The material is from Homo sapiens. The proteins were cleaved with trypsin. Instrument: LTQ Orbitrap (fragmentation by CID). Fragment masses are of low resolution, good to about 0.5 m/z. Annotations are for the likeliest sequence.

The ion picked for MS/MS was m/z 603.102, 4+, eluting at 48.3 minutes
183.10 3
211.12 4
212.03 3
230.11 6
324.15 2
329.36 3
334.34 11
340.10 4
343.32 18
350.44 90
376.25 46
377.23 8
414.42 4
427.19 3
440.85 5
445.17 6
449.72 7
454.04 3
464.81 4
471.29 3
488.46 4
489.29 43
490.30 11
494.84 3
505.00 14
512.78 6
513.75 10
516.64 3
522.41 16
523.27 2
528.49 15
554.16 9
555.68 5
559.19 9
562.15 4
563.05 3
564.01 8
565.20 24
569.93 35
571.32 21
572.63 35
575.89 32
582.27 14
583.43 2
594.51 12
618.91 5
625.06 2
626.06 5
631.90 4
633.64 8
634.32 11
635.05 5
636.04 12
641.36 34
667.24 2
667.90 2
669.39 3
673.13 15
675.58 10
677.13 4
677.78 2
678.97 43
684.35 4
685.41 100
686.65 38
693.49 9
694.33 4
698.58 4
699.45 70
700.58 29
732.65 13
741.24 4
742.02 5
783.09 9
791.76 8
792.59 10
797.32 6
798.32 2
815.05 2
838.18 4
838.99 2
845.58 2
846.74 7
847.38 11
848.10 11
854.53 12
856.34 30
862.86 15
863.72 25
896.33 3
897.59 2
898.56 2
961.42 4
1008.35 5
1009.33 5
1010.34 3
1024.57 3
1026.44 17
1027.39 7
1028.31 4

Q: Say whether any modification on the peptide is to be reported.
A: Yes. To report: a TMT 6/10/11-plex tag on the N-terminus and a TMT 6/10/11-plex tag on K17.

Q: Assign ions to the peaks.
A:
ion	m/z
b1+	343.32
y4++	350.44
y1+	376.25
y1+ iso1	377.23
y2+	489.29
y2+ iso1	490.30
b8++	569.93
y8++	572.63
b9++	634.32
b4+	685.41
y10++	693.49
y4+	699.45
y4+ iso1	700.58
b12-H2O++	783.09
y13++	862.86
b7+	1024.57

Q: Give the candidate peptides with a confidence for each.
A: (+229.16)-IQTLPNQNQSQTQPLLK(+229.16) (confident)